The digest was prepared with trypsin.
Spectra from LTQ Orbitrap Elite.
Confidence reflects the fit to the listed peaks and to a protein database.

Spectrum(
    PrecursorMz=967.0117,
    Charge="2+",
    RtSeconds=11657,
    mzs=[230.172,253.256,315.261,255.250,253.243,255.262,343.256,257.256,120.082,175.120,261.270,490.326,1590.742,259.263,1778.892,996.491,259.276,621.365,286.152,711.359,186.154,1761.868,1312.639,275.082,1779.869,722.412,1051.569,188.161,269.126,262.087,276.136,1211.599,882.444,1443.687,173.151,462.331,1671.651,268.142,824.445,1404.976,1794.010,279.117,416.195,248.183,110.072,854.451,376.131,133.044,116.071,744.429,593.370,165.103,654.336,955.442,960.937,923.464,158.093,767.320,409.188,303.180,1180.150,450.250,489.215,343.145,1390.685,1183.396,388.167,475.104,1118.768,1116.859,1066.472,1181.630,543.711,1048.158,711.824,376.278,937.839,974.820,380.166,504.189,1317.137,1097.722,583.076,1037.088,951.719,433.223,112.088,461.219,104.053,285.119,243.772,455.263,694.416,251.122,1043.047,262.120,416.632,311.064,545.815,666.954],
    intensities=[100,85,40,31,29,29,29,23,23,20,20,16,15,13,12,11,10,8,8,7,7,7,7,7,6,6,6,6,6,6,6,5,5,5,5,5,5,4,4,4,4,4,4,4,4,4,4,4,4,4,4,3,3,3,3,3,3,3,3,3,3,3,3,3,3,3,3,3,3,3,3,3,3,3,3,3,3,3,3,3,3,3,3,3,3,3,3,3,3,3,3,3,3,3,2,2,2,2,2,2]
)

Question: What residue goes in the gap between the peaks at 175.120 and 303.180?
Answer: That is a gap of 128.060, so it matches glutamine (Q) (residue mass 128.059).

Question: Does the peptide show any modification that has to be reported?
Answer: Yes, the peptide has a TMT 6/10/11-plex tag on the N-terminus and carbamidomethylation on C5.

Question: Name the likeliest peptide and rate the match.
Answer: (tmt)-IFMTC(cam)NLIGGFFQR
Match confidence: 99%
Other candidates: none

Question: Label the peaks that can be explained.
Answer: 230.172 (intact tag), 315.261 (a1), 343.256 (b1), 120.082 (F immonium), 175.120 (y1), 490.326 (b2), 1590.742 (y13), 996.491 (b6), 621.365 (b3), 286.152 (y2-NH3), 711.359 (y6), 1312.639 (y11), 722.412 (b4), 1051.569 (y9), 1211.599 (y10), 882.444 (b5), 1443.687 (y12), 462.331 (a2), 824.445 (y7), 854.451 (a5), 376.131 (TC(cam)N internal), 133.044 (C(cam) immonium), 593.370 (a3), 654.336 (y5), 158.093 (y1-NH3), 409.188 (GGFF internal), 303.180 (y2), 450.250 (y3), 489.215 (TC(cam)NL internal), 388.167 (C(cam)NL internal), 380.166 (FMT internal), 433.223 (y3-NH3), 112.088 (R-NH3 immonium), 104.053 (M immonium), 694.416 (a4), 262.120 (GGF internal)